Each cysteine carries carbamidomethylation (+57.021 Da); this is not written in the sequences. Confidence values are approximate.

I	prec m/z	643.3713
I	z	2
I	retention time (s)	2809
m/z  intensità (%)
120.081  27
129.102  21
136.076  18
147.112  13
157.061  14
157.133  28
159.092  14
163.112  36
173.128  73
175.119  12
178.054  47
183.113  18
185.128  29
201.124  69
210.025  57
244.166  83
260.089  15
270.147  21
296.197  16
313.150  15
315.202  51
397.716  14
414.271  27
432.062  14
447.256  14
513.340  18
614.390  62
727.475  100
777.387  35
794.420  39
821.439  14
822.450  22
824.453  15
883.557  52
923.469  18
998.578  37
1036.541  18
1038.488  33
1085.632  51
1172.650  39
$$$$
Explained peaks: 147.112 (y1 +K) | 244.166 (y2 +P) | 315.202 (y3 +A) | 414.271 (y4 +V) | 513.340 (y5 +V) | 614.390 (y6 +T) | 727.475 (y7 +L) | 883.557 (y9 +GV) | 998.578 (y10 +D) | 1085.632 (y11 +S) | 1172.650 (y12 +S) | 201.124 (b2 +LS) | 129.102 (y1-18) | 183.113 (b2-18) | 270.147 (b3-18) | 173.128 (a2) | 260.089 (internal SDG)
First choice: LSSDGVLTVVAPK
Probability: 0.99
Other possibilities: nothing close
PTMs: none | Share of listed intensity explained: 58% | Bonds covered: 11 of 12 | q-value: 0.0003 | Residues the ladder does not order: G5-V6

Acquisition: Proteins were cut into peptides with trypsin. Instrument: Q Exactive (fragmentation by HCD).